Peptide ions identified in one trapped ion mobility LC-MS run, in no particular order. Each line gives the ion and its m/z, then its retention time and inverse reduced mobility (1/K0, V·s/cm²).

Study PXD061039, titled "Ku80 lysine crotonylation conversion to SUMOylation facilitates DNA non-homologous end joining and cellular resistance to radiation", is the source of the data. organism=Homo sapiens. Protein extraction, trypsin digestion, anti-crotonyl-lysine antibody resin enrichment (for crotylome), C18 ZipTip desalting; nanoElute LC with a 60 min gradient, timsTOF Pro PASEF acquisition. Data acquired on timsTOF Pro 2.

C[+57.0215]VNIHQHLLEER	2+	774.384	12.6	1.058
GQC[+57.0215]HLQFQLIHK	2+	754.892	20.9	1.036
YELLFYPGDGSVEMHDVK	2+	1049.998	56.9	1.223
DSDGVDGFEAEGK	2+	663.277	18.6	0.940
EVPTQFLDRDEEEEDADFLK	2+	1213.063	54.7	1.284
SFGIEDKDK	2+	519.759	7.0	0.871
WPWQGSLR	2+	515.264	42.7	0.844
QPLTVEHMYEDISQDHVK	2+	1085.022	38.6	1.268
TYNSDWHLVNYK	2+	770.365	28.3	1.062
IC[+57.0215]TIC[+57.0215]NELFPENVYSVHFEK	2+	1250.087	63.3	1.313
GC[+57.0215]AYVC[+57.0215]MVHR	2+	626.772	11.8	0.948
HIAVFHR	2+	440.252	2.7	0.809
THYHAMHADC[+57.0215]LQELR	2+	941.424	10.7	1.146
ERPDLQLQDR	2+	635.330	10.9	0.934
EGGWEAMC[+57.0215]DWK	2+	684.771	41.7	0.965
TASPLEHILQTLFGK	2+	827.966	85.3	1.117